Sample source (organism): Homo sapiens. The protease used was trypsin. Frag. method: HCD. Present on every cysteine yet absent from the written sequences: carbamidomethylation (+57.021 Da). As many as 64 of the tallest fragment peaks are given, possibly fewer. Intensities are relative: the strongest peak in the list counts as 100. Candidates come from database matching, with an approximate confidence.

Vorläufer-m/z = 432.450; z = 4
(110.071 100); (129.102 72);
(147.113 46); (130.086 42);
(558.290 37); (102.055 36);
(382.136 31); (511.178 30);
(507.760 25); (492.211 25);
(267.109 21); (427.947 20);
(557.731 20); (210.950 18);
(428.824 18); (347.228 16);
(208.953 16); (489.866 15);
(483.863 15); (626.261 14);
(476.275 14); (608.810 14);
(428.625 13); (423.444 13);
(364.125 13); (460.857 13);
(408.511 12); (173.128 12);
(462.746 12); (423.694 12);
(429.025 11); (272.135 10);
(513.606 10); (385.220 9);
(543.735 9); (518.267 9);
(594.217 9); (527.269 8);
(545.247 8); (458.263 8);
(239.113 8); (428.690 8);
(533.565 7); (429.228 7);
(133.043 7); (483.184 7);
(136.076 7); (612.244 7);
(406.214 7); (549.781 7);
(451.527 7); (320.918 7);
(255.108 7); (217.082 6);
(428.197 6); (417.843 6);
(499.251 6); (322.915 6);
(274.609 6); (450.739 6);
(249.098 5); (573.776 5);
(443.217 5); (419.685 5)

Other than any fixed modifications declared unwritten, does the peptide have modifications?
No.

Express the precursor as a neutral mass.
Computed: 1725.771 Da. Method: (m/z − 1.00728) × 4.

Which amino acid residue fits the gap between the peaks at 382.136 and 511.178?
The gap amounts to 129.042; the matching residue is glutamate (E) at residue mass 129.043.

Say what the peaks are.
102.055 (Imm-E), 110.071 (Imm-H), 129.102 (y1-H2O), 130.086 (y1-NH3), 147.113 (y1), 217.082 (internal ES), 239.113 (a2), 249.098 (b2-H2O), 267.109 (b2), 347.228 (y3), 364.125 (b3-H2O), 382.136 (b3), 417.843 (b10³⁺), 427.947 (precursor-H2O⁴⁺), 428.197 (precursor-NH3⁴⁺), 450.739 (y7²⁺), 458.263 (y4-H2O), 460.857 (b11³⁺), 476.275 (y4), 483.184 (a4), 489.866 (b12³⁺), 492.211 (b8²⁺), 499.251 (y8-NH3²⁺), 507.760 (y8²⁺), 511.178 (b4), 557.731 (b9²⁺), 558.290 (y9²⁺), 594.217 (b5-H2O), 608.810 (y10²⁺), 626.261 (b10²⁺)

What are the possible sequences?
HEDETTNRMHESLK, 0.99